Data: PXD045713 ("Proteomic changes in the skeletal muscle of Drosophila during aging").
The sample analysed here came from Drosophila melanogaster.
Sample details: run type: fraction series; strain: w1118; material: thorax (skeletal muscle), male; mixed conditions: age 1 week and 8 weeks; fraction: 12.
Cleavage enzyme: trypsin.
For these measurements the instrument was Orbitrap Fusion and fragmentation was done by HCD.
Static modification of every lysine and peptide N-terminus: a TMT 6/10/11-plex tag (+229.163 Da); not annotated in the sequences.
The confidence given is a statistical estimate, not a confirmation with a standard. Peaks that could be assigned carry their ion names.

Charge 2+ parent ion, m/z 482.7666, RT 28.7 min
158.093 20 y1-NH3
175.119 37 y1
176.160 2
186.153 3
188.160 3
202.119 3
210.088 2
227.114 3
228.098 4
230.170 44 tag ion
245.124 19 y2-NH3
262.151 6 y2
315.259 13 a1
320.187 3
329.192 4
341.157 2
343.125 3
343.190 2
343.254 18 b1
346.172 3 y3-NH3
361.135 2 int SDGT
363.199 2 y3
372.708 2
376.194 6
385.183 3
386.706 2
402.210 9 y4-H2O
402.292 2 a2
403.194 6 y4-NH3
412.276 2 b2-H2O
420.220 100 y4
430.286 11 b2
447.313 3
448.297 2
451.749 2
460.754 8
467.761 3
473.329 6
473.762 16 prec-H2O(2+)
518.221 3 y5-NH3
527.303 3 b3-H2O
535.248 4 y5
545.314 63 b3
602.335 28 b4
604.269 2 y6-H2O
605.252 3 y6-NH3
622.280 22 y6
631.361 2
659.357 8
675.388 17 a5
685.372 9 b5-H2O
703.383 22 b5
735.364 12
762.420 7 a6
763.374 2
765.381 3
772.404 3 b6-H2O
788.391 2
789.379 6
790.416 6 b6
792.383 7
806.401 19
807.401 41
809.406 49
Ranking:
1. LSDGTSR, 0.99
Mods: only the fixed ones; Formula: C36[13C]4H70N11[15N]O15; Theoretical neutral mass: 963.5188 Da; Intensity explained: 70%; Backbone bonds with an ion: 6 of 6; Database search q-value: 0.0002; Source protein: Adult cuticle protein 65Aa (Acp65Aa, P91941); Species: Drosophila melanogaster